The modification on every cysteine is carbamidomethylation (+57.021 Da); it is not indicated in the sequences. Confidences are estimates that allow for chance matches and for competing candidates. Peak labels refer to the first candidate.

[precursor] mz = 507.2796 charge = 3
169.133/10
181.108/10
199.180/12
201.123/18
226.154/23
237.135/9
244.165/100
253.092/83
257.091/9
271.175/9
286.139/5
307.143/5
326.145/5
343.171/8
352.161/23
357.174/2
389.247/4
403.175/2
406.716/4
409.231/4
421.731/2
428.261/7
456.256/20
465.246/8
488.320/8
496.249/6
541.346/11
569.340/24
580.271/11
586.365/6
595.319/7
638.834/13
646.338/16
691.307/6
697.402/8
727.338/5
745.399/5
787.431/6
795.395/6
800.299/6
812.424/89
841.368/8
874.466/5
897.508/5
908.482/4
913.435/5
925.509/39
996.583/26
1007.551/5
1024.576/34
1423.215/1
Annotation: 244.165 y2 +PK, 496.249 y4 +HD, 595.319 y5 +V, 343.171 b3 +GRE, 456.256 b4 +L, 569.340 b5 +L, 697.402 b6 +Q, 812.424 b7 +D, 406.716 b7^2+, 925.509 b8 +L, 1024.576 b9 +V, 638.834 b11^2+ +HD, 226.154 y2-H2O, 326.145 b3-NH3, 795.395 b7-NH3, 908.482 b8-NH3, 1007.551 b9-NH3, 428.261 a4, 541.346 a5, 897.508 a8, 996.583 a9, 237.135 int VH, 253.092 int HD, 352.161 int VHD, 357.174 int LQD, 465.246 int DLVH
Interpretation: GRELLQDLVHDPK (99%)
PTMs: none
Chemical formula: C66H110N20O21
Monoisotopic mass: 1518.8154 Da
Error: +1.0 ppm
Explained intensity: 76%
Bond coverage: 8 of 12
Protein's organism: Salmo salar
Neutral mass: 1518.817 Da

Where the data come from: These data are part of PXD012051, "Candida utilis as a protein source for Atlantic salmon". Species sampled: Salmo salar. The sample: material: blood plasma. Digestion enzyme: trypsin. The mass spectrometer used for acquisition was Q Exactive.